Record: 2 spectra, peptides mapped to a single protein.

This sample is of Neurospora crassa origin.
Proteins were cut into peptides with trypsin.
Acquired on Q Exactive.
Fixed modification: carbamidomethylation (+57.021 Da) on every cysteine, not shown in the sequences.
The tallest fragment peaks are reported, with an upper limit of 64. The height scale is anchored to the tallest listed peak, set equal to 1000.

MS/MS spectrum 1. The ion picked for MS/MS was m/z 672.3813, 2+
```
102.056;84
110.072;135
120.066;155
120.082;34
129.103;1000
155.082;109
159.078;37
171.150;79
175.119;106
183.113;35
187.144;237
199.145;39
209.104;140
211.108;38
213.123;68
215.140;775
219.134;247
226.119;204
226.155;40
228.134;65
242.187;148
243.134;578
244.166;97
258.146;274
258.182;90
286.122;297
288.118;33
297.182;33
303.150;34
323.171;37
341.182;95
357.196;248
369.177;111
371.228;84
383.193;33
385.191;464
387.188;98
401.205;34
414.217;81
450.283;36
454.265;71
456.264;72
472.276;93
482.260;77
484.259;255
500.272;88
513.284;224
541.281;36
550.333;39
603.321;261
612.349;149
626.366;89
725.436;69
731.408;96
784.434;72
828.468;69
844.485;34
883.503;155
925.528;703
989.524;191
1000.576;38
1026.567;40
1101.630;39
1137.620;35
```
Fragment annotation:
- 102.06: y1-H2O
- 120.07: y1
- 215.14: a2
- 219.13: y2
- 243.13: b2
- 258.15: int(TGV)
- 286.12: int(PGM)
- 288.12: int(ETG)
- 371.23: b7++
- 383.19: b4-H2O
- 385.19: int(PGMV)
- 387.19: int(ETGV)
- 401.21: b4
- 414.22: int(KPGM)
- 472.28: a5
- 482.26: b5-H2O
- 484.26: int(PGMVV)
- 500.27: b5
- 603.32: y6
- 731.41: y7
- 844.49: y8
- 1000.58: y10
- 1026.57: b10
- 1101.63: y11
Plausible peptides:
- IETGVLKPGMVVT, near certain, 99%

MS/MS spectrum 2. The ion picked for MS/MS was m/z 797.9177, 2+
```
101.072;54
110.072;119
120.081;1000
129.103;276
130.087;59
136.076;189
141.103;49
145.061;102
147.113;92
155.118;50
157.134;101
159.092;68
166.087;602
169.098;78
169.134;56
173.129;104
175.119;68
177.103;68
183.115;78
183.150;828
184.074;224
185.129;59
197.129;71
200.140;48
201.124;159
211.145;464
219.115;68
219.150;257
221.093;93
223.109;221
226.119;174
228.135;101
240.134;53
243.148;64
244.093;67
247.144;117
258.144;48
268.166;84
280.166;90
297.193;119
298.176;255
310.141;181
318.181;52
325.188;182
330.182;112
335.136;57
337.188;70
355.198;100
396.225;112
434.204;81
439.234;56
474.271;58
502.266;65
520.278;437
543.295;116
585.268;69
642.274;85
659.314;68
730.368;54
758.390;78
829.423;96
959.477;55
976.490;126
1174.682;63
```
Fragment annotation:
- 120.08: imm(F)
- 129.10: a2
- 136.08: imm(Y)
- 166.09: y1
- 223.11: y2
- 226.12: int(PAG)
- 228.14: int(AGV)
- 240.13: int(ISG-H2O)
- 258.14: int(ISG)
- 280.17: int(PIS-H2O)
- 298.18: int(PIS)
- 310.14: y3
- 318.18: int(VAF)
- 325.19: int(PAGV)
- 335.14: int(GYN)
- 355.20: int(PISG)
- 396.23: int(PAGVA)
- 434.20: b4
- 502.27: y5-H2O
- 520.28: y5
- 543.30: int(PAGVAF)
- 585.27: b6-NH3
- 659.31: b7
- 758.39: b8
- 829.42: b9
- 959.48: b10-NH3
- 976.49: b10
Plausible peptides:
- VGYNPAGVAFVPISGF, near certain, 99%

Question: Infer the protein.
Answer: Elongation factor 1-alpha (tef-1, Q01372).

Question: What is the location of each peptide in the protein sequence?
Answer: VGYNPAGVAFVPISGF (180-195), IETGVLKPGMVVT (266-278).

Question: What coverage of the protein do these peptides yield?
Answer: The sequence coverage is 29 of 460 residues, equal to 6%.